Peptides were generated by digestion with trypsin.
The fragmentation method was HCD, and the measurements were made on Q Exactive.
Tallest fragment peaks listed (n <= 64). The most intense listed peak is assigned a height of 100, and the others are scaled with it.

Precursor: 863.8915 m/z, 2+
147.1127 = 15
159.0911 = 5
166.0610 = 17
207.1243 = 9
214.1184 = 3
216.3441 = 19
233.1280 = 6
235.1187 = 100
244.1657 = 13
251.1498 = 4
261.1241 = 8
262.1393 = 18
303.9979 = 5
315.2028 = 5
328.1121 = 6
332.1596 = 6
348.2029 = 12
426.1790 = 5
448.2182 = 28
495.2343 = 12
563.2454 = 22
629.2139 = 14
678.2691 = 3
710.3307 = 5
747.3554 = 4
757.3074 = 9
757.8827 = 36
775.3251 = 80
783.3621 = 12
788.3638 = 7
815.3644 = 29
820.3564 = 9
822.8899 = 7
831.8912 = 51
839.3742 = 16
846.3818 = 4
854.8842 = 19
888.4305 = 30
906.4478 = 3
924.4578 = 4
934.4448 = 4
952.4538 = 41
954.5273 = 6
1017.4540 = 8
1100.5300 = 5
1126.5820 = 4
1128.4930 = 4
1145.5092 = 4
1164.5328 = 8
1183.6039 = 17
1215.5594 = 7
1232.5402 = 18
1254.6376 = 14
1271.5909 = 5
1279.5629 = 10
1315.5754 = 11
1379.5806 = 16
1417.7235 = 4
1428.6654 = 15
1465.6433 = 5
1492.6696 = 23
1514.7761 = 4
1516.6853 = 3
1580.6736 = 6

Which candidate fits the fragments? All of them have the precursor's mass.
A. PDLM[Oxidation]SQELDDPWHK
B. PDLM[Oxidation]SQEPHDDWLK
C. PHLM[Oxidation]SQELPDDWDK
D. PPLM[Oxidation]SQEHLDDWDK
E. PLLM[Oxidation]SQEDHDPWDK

(C)
Looking at matched b and y ions, we get 3 for A, 3 for B, 22 for C, 10 for D and 7 for E.

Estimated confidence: 0.99
Marked peaks: 147.1127 [y1] | 262.1393 [y2] | 448.2182 [y3] | 563.2454 [y4] | 678.2691 [y5] | 775.3251 [y6] | 1017.4540 [y8] | 1145.5092 [y9] | 1232.5402 [y10] | 1379.5806 [y11] | 1492.6696 [y12] | 815.3644 [y13(2+)] | 235.1187 [b2] | 348.2029 [b3] | 495.2343 [b4] | 710.3307 [b6] | 839.3742 [b7] | 952.4538 [b8] | 1164.5328 [b10] | 1279.5629 [b11] | 1465.6433 [b12] | 1580.6736 [b13] | 757.3074 [y6-H2O] | 1128.4930 [y9-NH3] | 1315.5754 [y11-CH4SO] | 1428.6654 [y12-CH4SO] | 783.3621 [y13-CH4SO(2+)] | 934.4448 [b8-H2O] | 1100.5300 [b10-CH4SO] | 1215.5594 [b11-CH4SO] | 207.1243 [a2] | 924.4578 [a8] | 831.8912 [p-CH4SO(2+)] | 854.8842 [p-H2O(2+)] | 251.1498 [int(HL)] | 261.1241 [int(LM[Oxidation])] | 328.1121 [int(PDD)] | 159.0911 [imm(W)]